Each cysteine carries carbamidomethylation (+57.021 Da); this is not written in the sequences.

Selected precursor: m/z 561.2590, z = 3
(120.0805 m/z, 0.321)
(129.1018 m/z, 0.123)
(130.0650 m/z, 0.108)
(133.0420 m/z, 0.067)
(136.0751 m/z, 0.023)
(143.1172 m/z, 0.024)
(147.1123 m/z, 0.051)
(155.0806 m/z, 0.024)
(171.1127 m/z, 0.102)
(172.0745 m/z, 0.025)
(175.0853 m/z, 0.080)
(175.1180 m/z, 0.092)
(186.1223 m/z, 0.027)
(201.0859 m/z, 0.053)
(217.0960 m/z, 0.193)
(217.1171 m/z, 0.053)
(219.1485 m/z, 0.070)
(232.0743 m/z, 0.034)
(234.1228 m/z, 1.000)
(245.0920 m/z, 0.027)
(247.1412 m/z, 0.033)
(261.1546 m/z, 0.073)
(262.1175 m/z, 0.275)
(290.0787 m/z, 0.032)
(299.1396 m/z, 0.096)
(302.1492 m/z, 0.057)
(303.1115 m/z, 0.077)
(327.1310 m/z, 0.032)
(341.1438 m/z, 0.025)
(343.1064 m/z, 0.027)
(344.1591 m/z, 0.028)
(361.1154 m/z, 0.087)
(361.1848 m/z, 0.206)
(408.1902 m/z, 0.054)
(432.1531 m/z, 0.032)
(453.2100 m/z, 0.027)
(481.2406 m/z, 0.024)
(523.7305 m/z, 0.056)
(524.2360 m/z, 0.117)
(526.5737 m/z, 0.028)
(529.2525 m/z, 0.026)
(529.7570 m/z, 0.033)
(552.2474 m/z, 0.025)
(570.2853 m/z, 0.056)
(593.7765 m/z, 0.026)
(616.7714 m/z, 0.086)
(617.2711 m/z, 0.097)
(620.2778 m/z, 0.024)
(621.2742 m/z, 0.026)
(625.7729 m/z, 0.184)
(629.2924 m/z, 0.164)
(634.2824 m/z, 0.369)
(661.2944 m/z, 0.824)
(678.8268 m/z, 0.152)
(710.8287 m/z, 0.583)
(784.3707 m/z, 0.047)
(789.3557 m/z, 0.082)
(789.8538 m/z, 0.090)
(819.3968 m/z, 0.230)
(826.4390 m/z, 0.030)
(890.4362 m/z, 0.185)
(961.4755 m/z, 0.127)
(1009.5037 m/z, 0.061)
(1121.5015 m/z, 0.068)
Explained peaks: y1 at 147.1123, y2 at 261.1546, y3 at 408.1902, y5 at 634.2824, y7 at 819.3968, y8 at 890.4362, y9 at 961.4755, y9^2 at 481.2406, y10 at 1121.5015, y11^2 at 625.7729, y12^2 at 661.2944, y13^2 at 710.8287, b2 at 262.1175, b3 at 361.1848, y1-18 at 129.1018, y5-64 at 570.2853, y8-64 at 826.4390, y10-18^2 at 552.2474, y11-64^2 at 593.7765, y11-18^2 at 616.7714, y12-64^2 at 629.2924, y13-64^2 at 678.8268, b2-17 at 245.0920, b3-17 at 344.1591, a2 at 234.1228, VA-28 internal at 143.1172, VA internal at 171.1127, GK internal at 186.1223, AE internal at 201.0859, FV-28 internal at 219.1485, CA internal at 232.0743, FV internal at 247.1412, EC internal at 290.0787, CAA internal at 303.1115, AEC-18 internal at 343.1064, AEC internal at 361.1154, AECA internal at 432.1531, immonium F at 120.0805, immonium C(cam) at 133.0420, y11-18^2 13C at 617.2711
Top hit: NFVAECAAGKPEM[Oxidation]NK (0.99)
PTMs: oxidation on M13 | Elemental formula: C70H112N20O24S2 | Calculated mass: 1680.7600 Da | Precursor error: -2.9 ppm | Matched intensity: 81% | Backbone bonds with an ion: 11 of 14 | Neutral mass: 1680.755 Da

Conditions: Experimental condition: organism: Synechococcus; treatment: cyanophage infection. Proteolysis: trypsin. Precursors were fragmented using HCD; instrument: Q Exactive.